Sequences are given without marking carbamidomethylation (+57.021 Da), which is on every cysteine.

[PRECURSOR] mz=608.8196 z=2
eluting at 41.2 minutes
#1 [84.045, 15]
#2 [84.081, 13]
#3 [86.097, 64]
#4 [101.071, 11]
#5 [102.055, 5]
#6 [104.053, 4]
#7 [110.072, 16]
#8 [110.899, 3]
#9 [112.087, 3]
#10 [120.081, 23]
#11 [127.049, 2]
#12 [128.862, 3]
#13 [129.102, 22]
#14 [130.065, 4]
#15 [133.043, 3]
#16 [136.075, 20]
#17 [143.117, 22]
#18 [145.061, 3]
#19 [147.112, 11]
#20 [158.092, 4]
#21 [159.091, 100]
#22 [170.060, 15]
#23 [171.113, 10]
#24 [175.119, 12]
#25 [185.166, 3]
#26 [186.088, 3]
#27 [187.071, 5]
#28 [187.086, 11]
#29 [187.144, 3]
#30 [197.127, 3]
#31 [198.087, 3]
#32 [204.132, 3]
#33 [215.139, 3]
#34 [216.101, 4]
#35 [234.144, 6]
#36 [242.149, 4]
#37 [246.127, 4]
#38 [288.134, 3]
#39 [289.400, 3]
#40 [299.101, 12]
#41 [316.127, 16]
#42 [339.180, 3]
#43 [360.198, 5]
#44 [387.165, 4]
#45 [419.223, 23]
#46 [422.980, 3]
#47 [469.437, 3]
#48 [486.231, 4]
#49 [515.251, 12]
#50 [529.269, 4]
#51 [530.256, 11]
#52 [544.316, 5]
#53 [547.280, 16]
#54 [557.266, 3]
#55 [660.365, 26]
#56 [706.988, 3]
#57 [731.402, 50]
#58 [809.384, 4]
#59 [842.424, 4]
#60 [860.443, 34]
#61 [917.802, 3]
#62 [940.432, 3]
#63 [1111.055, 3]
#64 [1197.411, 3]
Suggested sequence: GLWEAIQGQSK
Estimated confidence: almost certain
Lower-ranked matches: none close
Modified residues: none | Calculated monoisotopic mass: 1215.6248 Da | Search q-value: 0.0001 | Protein match: Peptidase M16 inactive domain-containing protein (TGGT1_227948, S7W5W7) | Organism: Toxoplasma gondii | Measured neutral mass: 1215.625 Da | Residues whose order the peaks leave open: G1-L2, G8-Q9
Peaks accounted for: 84.045 [Imm-E-H2O], 84.081 [Imm-K-NH3], 86.097 [Imm-L/I], 101.071 [Imm-Q], 102.055 [Imm-E], 129.102 [y1-H2O], 143.117 [a2], 147.112 [y1], 158.092 [int(QG-CO)], 159.091 [Imm-W], 171.113 [b2], 186.088 [int(QG)], 234.144 [y2], 242.149 [int(IQ)], 288.134 [int(WE-CO)], 316.127 [int(WE)], 339.180 [b3-H2O], 387.165 [int(WEA)], 419.223 [y4], 486.231 [b4], 515.251 [y9-NH3^2+], 529.269 [y5-H2O], 530.256 [y5-NH3], 547.280 [y5], 557.266 [b5], 660.365 [y6], 731.402 [y7], 842.424 [y8-H2O], 860.443 [y8]

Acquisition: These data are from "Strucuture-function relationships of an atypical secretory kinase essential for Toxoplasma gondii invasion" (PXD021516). The sample analysed here came from Toxoplasma gondii GT1. The proteins underwent trypsin digestion. The mass spectrometer used for acquisition was Q Exactive Plus.